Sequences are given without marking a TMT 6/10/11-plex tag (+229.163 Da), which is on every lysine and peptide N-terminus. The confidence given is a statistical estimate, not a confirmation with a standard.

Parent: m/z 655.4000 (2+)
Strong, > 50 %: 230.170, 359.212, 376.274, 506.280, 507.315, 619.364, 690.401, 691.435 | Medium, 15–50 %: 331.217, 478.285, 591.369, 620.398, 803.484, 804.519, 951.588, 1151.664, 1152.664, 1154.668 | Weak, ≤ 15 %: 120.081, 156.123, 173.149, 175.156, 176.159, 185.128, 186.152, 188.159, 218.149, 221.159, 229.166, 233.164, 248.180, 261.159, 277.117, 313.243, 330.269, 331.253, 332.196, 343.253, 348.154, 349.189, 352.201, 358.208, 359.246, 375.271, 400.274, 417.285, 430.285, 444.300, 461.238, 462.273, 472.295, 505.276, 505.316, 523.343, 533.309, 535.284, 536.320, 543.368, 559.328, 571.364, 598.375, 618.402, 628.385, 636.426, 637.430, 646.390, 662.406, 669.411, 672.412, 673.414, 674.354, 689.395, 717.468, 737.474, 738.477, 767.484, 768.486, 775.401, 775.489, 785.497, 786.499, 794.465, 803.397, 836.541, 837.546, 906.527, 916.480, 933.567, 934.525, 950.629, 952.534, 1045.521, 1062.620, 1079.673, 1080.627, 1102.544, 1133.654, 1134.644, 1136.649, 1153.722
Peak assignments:
376.274,y1+ +K
507.315,y2+ +M
620.398,y3+ +I
691.435,y4+ +A
804.519,y5+ +I
951.588,y6+ +F
359.212,b1+ +E
506.280,b2+ +F
619.364,b3+ +I
690.401,b4+ +A
803.484,b5+ +I
934.525,b6+ +M
359.246,y1-NH3+
331.217,a1+
478.285,a2+
591.369,a3+
662.406,a4+
775.489,a5+
906.527,a6+
646.390,p-H2O++
185.128,internal-IA
233.164,internal-FI-CO
261.159,internal-FI
332.196,internal-FIA
120.081,Imm-F
230.170,cleaved tag
Interpretation: EFIAIMK (firm)
PTMs: only the fixed ones
Theoretical neutral mass: 1308.7881 Da
Bond coverage: 6 of 6
Protein: Mitochondrial calcium uptake 3, isoform D (MICU3, A0A0B4KHF1)
Location: 465-471
Protein's organism: Drosophila melanogaster
Precursor neutral mass: 1308.785 Da
Order taken from the database: none
Further peaks fit a co-eluting peptide: EIVTIFK (2+, m/z 654.42): b2+ 472.295, y2+ 523.343, b3+ 571.364, y3+ 636.426, b4+ 672.412, y4+ 737.474, b5+ 785.497, y5+ 836.541

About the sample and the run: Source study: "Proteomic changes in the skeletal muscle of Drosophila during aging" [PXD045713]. Source organism: Drosophila melanogaster. Sample details: run type: fraction series; strain: w1118; material: thorax (skeletal muscle), male; mixed conditions: age 1 week and 8 weeks; fraction: 5. The proteins were cleaved with trypsin. Mass spectrometer Orbitrap Fusion, fragmentation HCD.